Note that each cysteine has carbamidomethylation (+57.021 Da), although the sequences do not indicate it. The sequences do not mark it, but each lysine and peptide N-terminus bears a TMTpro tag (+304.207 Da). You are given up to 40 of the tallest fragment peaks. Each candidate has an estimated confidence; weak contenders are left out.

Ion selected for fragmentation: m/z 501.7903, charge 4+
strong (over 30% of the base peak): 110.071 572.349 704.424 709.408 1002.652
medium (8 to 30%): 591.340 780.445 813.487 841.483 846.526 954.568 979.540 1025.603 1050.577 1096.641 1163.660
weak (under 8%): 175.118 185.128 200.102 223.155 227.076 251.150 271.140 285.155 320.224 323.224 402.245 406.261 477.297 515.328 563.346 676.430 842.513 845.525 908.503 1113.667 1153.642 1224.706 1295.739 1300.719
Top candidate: TANLHIAAQAHGINLR
Reliability: secure, 99%
Runners-up: none in contention
Error: -1.4 ppm
Explained intensity: 82%
Peak annotations: 110.071 H immonium, 175.118 y1, 185.128 IA internal, 200.102 AQ internal, 223.155 LH-28 internal, 251.150 LH internal, 271.140 AAQ internal, 285.155 GIN internal, 402.245 y3, 406.261 b1, 477.297 b2, 515.328 y4, 563.346 a3, 572.349 y5, 591.340 b3, 676.430 a4, 704.424 b4, 709.408 y6, 780.445 y7, 813.487 a5, 841.483 b5, 908.503 y8, 954.568 b6, 979.540 y9, 1025.603 b7, 1050.577 y10, 1096.641 b8, 1163.660 y11, 1224.706 b9, 1295.739 b10, 1300.719 y12

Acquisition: The peptides result from digestion with trypsin. Mass spectrometer: Orbitrap Exploris 480. These are deconvoluted peaks, so an ion of higher charge, the precursor included, can appear at its 1+ m/z.